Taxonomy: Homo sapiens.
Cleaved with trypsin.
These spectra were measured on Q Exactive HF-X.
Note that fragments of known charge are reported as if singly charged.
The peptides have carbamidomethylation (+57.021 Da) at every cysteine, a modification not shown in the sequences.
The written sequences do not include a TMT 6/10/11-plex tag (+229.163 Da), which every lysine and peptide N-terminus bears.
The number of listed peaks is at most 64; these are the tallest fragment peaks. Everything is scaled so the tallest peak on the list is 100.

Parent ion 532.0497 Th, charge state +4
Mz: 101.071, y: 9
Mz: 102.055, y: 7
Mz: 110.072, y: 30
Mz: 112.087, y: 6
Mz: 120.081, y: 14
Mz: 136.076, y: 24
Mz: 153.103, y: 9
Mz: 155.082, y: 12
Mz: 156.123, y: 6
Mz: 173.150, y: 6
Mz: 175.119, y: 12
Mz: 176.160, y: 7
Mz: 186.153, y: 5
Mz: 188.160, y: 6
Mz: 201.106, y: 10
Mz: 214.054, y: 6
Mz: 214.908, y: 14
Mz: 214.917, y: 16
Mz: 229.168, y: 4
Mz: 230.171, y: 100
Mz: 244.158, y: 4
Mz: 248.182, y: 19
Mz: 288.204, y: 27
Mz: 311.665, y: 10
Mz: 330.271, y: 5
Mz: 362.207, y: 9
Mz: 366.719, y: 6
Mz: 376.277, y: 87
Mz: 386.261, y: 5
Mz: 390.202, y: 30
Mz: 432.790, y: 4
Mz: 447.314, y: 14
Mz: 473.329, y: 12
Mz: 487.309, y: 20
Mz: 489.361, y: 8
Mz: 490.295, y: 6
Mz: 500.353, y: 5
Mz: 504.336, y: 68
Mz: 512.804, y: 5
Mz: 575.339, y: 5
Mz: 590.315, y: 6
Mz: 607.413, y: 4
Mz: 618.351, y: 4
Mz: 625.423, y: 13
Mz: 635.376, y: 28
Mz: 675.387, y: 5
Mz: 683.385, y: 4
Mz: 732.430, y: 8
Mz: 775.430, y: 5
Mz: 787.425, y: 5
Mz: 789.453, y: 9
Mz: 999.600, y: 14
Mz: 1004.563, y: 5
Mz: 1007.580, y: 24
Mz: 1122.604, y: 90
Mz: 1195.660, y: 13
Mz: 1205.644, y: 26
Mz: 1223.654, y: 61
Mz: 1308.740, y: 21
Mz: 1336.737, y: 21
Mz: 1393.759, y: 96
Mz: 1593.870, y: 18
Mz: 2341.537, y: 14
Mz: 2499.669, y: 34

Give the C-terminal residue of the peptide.
The residue is lysine (K).

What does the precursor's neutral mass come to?
From (m/z − 1.00728) × 4 we get 2124.170 Da.

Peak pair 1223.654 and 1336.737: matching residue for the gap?
The gap comes to 113.083. The residue that fits is leucine or isoleucine (L/I), residue mass 113.084.

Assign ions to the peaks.
376.277 = y1, 504.336 = y2, 635.376 = y3, 732.430 = y4, 366.719 = y4^2, 789.453 = y5, 390.202 = b1, 1007.580 = b4, 1122.604 = b5, 1223.654 = b6, 1336.737 = b7, 1393.759 = b8, 487.309 = y2-NH3, 244.158 = y2-NH3^2, 618.351 = y3-NH3, 1205.644 = b6-H2O, 362.207 = a1, 1195.660 = a6, 1308.740 = a7, 155.082 = int(GP), 101.071 = imm Q, 136.076 = imm Y, 230.171 = intact tag

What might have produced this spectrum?
CPYKDTLGPMQK 0.99